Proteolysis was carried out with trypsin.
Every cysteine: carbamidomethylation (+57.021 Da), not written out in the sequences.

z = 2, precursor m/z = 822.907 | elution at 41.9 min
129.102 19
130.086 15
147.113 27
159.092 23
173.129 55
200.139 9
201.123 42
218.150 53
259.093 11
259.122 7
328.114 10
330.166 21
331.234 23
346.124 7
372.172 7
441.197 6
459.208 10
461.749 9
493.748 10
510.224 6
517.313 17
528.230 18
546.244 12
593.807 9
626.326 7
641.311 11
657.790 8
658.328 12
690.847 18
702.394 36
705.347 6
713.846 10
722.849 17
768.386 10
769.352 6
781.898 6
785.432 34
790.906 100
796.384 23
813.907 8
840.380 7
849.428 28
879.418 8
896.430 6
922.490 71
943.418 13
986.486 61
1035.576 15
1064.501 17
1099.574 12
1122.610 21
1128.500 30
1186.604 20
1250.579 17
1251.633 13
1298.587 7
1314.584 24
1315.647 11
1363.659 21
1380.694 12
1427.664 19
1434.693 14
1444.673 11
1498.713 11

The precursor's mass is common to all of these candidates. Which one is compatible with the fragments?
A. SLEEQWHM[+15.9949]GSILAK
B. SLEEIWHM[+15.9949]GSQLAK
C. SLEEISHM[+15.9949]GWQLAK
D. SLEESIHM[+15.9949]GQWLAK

Final answer: D, SLEESIHM[+15.9949]GQWLAK. Matched b and y fragment ions: 16 for A, 16 for B, 22 for C and 25 for D.

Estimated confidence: 0.99
Interpreted peaks: y1+ +K 147.113, y2+ +A 218.150, y3+ +L 331.234, y4+ +W 517.313, y6+ +GQ 702.394, y7+ +M[+15.9949] 849.428, y8+ +H 986.486, y8++ 493.748, y9+ +I 1099.574, y10+ +S 1186.604, y10++ 593.807, y11+ +E 1315.647, y11++ 658.328, y12++ +E 722.849, b2+ +SL 201.123, b3+ +E 330.166, b4+ +E 459.208, b5+ +S 546.244, b7+ +IH 796.384, b8+ +M[+15.9949] 943.418, b10+ +GQ 1128.500, b11+ +W 1314.584, b11++ 657.790, b12+ +L 1427.664, b13+ +A 1498.713, y1-H2O+ 129.102, y1-NH3+ 130.086, y2-H2O+ 200.139, y7-CH4SO+ 785.432, y8-CH4SO+ 922.490, y8-CH4SO++ 461.749, y9-CH4SO+ 1035.576, y10-CH4SO+ 1122.610, y11-CH4SO++ 626.326, y12-CH4SO+ 1380.694, y12-CH4SO++ 690.847, y12-H2O++ 713.846, b4-H2O+ 441.197, b5-H2O+ 528.230, b6-H2O+ 641.311, b8-CH4SO+ 879.418, b10-CH4SO+ 1064.501, b11-CH4SO+ 1250.579, b12-CH4SO+ 1363.659, b13-CH4SO+ 1434.693, a2+ 173.129, a7+ 768.386, p-CH4SO++ 790.906, p-H2O++ 813.907, internal EE 259.093, internal EES-H2O 328.114, internal EES 346.124, W immonium 159.092